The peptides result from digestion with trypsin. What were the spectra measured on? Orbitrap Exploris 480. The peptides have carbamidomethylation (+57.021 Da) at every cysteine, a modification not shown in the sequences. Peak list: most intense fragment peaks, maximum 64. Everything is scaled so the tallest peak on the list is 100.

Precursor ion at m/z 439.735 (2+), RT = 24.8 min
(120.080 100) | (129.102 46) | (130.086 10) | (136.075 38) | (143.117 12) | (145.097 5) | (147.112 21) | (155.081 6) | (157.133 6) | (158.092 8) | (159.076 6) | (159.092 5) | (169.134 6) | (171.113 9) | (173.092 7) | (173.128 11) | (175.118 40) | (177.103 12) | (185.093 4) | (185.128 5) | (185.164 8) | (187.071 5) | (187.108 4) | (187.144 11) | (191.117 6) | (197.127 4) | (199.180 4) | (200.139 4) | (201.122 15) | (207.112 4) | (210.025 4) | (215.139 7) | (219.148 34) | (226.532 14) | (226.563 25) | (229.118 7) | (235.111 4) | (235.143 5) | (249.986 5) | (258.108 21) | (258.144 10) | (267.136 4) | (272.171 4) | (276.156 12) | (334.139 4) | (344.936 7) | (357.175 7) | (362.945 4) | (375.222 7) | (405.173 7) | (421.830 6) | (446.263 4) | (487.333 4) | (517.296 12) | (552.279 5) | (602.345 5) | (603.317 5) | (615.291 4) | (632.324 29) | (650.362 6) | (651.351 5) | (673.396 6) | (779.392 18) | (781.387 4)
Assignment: VFDAAVEK
Reliability: moderate, 75%
Close rivals: VDFAAVEK (very weak, 25%)
The evidence is split between these peptides.
Observed mass: 877.455 Da
Peak assignments (top candidate): F immonium = 120.080, y1-H2O = 129.102, y1-NH3 = 130.086, y1 = 147.112, a2 = 219.148, internal-DAA = 258.108, y2-H2O = 258.144, y2 = 276.156, internal-FDA = 334.139, internal-DAAV = 357.175, y3 = 375.222, internal-FDAA = 405.173, y4 = 446.263, y5 = 517.296, b6 = 603.317, y6-NH3 = 615.291, y6 = 632.324, y7 = 779.392